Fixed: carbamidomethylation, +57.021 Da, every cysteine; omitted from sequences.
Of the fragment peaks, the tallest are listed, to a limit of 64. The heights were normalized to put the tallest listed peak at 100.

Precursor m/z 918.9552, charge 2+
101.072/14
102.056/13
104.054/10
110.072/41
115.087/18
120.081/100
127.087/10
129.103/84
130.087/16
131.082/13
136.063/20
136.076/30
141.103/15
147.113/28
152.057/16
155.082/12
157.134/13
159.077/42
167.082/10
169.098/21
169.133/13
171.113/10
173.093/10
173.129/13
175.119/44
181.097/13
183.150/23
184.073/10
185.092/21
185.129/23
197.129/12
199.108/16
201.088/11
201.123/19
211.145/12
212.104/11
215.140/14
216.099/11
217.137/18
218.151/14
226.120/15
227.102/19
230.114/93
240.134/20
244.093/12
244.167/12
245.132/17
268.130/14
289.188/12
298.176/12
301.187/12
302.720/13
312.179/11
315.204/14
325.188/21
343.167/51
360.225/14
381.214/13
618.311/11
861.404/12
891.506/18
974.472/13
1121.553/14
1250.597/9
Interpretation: SAALMLEFLNEEEAAAK
ID confidence: 99%
Molecular formula: C80H129N19O28S
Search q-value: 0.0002
Protein match: homoisocitrate dehydrogenase (lys-7, Q7SH15)
Location: 350-366
Fragment assignments: 102.056: immonium E, 104.054: immonium M, 120.081: immonium F, 129.103: y1-H2O+, 130.087: y1-NH3+, 131.082: a2+, 147.113: y1+, 159.077: b2+, 201.123: y2-NH3+, 212.104: b3-H2O+, 218.151: y2+, 230.114: b3+, 289.188: y3+, 325.188: b4-H2O+, 360.225: y4+, 618.311: y6+, 861.404: y8+, 974.472: y9+, 1121.553: y10+, 1250.597: y11+

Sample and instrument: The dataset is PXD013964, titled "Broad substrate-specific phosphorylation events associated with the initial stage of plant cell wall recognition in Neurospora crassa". Source organism: Neurospora crassa. Conditions of this sample: strain: FGSC 2489; genotype: wild type; medium: Vogel's salts, pre-grown on 2% sucrose; treatment: glucomannodextrins; dose: 2 mM; time: 2 minute; extract: IMAC phosphopeptide enrichment. enzyme=trypsin. Data were collected on Q Exactive.